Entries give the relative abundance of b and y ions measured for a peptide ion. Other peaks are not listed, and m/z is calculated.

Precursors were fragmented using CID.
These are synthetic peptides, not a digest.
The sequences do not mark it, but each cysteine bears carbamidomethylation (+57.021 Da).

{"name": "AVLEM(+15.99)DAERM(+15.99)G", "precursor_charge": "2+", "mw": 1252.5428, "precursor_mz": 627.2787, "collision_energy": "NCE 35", "mzs": [223.075, 284.197, 379.176, 413.239, 421.163, 485.684, 508.218, 516.245, 542.226, 560.275, 579.255, 589.763, 591.760, 675.302, 694.282, 746.339, 841.318, 875.382, 970.360, 1031.483, 1083.445], "intensities": [6, 6, 28, 6, 3, 5, 16, 25, 100, 7, 9, 65, 4, 6, 15, 8, 24, 17, 20, 19, 12], "annotation": ["y2", "b3", "y3", "b4", "y7^2", "y8^2", "y4", "b9^2", "y9^2", "b5", "y5", "b10^2", "y10^2", "b6", "y6", "b7", "y7", "b8", "y8", "b9", "y9"]}

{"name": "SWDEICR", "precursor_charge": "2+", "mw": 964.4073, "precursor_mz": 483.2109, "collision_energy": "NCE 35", "mzs": [175.119, 274.119, 335.150, 389.146, 439.695, 448.234, 518.188, 577.276, 631.272, 692.303, 791.303], "intensities": [2, 45, 11, 10, 4, 12, 6, 14, 4, 100, 3], "annotation": ["y1", "b2", "y2", "b3", "y6^2", "y3", "b4", "y4", "b5", "y5", "b6"]}

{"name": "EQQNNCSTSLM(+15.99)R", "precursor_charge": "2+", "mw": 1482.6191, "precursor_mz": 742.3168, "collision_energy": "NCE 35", "mzs": [258.108, 322.154, 435.238, 500.210, 522.270, 549.737, 614.253, 623.318, 677.796, 710.350, 774.284, 861.316, 870.381, 962.363, 984.424, 1049.395, 1098.467, 1162.479, 1226.525, 1309.515], "intensities": [9, 33, 32, 3, 100, 4, 65, 44, 1, 94, 4, 4, 65, 6, 47, 1, 45, 4, 19, 5], "annotation": ["b2", "y2", "y3", "b4", "y4", "y9^2", "b5", "y5", "y11^2", "y6", "b6", "b7", "y7", "b8", "y8", "b9", "y9", "b10", "y10", "b11"]}

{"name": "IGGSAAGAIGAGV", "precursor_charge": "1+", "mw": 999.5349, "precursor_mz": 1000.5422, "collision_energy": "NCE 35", "mzs": [416.250, 457.241, 487.287, 514.262, 544.309, 585.299, 615.346, 686.383, 698.383, 755.405, 773.415, 826.442, 830.437, 883.463, 887.458], "intensities": [4, 3, 5, 5, 10, 43, 15, 8, 85, 27, 3, 100, 8, 56, 5], "annotation": ["y5", "b6", "y6", "b7", "y7", "b8", "y8", "y9", "b9", "b10", "y10", "b11", "y11", "b12", "y12"]}

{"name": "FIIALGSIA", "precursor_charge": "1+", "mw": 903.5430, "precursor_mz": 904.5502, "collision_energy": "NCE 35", "mzs": [445.281, 460.277, 531.314, 558.365, 615.386, 644.398, 702.419, 815.503], "intensities": [7, 5, 5, 11, 14, 5, 41, 100], "annotation": ["b4", "y5", "y6", "b5", "b6", "y7", "b7", "b8"]}